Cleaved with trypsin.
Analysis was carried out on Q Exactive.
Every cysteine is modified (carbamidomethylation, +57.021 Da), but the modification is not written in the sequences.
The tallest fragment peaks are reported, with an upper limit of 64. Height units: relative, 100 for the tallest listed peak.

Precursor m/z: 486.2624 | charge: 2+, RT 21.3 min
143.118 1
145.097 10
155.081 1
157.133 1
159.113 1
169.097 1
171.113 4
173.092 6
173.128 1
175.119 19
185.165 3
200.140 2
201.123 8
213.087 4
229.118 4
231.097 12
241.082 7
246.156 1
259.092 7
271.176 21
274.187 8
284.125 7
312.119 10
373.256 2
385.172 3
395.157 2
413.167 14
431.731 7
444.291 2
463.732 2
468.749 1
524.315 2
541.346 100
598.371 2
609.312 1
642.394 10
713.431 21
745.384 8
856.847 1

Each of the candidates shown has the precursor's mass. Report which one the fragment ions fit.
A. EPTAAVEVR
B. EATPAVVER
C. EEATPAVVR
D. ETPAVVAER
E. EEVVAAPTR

Answer: C (EEATPAVVR). How many b and y ions match? 2 for A, 1 for B, 9 for C, 2 for D and 3 for E.

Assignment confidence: 99%
Matched peaks:
- internal-AV-CO, 143.118
- internal-AT-CO, 145.097
- internal-AT-H2O, 155.081
- internal-PA, 169.097
- internal-AV, 171.113
- internal-AT, 173.092
- y1, 175.119
- a2, 231.097
- b2-H2O, 241.082
- b2, 259.092
- y5++, 271.176
- y2, 274.187
- b3-H2O, 312.119
- y3, 373.256
- b4-H2O, 413.167
- y4, 444.291
- y5-NH3, 524.315
- y5, 541.346
- y6, 642.394
- y7, 713.431